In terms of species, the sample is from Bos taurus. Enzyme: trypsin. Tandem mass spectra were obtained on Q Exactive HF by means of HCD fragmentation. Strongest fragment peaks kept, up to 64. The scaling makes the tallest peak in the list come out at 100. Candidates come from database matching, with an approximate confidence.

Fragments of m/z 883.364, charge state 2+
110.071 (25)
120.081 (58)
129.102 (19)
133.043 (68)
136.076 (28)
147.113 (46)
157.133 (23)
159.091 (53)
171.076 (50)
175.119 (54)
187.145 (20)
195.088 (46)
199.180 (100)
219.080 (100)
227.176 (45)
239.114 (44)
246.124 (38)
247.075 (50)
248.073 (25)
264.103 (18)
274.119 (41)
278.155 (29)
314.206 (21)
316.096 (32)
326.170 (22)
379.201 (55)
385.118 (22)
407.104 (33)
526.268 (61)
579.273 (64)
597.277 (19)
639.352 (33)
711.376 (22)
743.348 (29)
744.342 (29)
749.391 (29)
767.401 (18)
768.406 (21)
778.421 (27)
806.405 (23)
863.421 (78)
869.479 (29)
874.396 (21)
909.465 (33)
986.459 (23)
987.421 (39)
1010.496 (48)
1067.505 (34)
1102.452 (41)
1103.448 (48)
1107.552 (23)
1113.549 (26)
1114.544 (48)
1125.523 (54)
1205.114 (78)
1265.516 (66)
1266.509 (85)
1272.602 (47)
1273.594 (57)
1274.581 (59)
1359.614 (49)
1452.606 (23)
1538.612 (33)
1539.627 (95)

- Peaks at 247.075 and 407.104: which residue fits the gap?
  Difference 160.029, in line with cysteine (C) with carbamidomethylation (residue mass 160.031).

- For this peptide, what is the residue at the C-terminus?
  Lysine, i.e. K.

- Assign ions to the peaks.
  147.113 -> y1 | 278.155 -> y2 | 379.201 -> y3 | 526.268 -> y4 | 639.352 -> y5 | 767.401 -> y6 | 1010.496 -> y8 | 1125.523 -> y9 | 1272.602 -> y10 | 1359.614 -> y11 | 247.075 -> b2 | 407.104 -> b3 | 129.102 -> y1-H2O | 749.391 -> y6-H2O | 219.080 -> a2 | 120.081 -> imm F | 133.043 -> imm C(cam) | 1273.594 -> y10 iso1

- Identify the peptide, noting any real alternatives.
  DMC(cam)SFDNEQLFTMK
Confidence in the match: confident, 99%
Runners-up: n/a

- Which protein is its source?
  Protein kinase C (PRKCI, F1MQ96), residues 56 to 69.

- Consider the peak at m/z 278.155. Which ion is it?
  The ion at m/z 278.155 is y2, corresponding to the last 2 residues (MK), charge 1+.

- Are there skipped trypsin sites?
  No, none.